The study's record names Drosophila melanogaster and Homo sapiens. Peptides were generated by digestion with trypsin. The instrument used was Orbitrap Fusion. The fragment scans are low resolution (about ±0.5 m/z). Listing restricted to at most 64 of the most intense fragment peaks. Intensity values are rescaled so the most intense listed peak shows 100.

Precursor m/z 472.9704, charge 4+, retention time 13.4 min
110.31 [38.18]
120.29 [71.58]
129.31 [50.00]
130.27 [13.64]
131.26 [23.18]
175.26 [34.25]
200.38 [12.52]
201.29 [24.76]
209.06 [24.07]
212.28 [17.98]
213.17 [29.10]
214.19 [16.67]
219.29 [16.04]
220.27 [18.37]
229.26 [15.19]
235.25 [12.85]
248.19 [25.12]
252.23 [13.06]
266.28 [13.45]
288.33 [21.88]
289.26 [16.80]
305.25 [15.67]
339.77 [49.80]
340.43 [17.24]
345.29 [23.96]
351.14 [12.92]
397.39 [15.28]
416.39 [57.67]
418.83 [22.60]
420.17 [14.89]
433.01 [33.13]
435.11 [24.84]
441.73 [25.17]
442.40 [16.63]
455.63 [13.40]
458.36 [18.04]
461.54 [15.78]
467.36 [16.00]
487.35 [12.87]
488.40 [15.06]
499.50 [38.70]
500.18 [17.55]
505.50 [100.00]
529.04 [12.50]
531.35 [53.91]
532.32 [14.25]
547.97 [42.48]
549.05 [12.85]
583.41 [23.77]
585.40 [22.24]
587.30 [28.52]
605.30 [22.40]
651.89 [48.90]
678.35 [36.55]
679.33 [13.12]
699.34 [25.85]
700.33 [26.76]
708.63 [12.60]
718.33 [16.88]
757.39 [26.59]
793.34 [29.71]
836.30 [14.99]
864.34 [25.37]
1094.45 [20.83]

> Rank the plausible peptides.
1) SC[Carbamidomethyl]GAPNHATEADFDKIR (confidence 99%)

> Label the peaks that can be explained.
imm(H) = 110.31 | imm(F) = 120.29 | y1 = 175.26 | b2 = 248.19 | y4 2+ = 266.28 | y2 = 288.33 | b3 = 305.25 | y5 2+ = 339.77 | y6 2+ = 397.39 | y3 = 416.39 | y7 2+ = 433.01 | y11 3+ = 435.11 | y13 3+ = 505.50 | y4 = 531.35 | y4 13C = 532.32 | y9 2+ = 547.97 | y10 2+ = 583.41 | b6 = 587.30 | y11 2+ = 651.89 | y5 = 678.35 | y5 13C = 679.33 | y13 2+ = 757.39 | y6 or y14 2+ = 793.34 | y7 = 864.34 | y9 = 1094.45

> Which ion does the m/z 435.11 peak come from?
The peak at m/z 435.11 is y11 3+: the last 11 residues (HATEADFDKIR), charge 3+.

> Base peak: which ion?
Ion y13 3+ is the peak at m/z 505.50: the last 13 residues (PNHATEADFDKIR), charge 3+.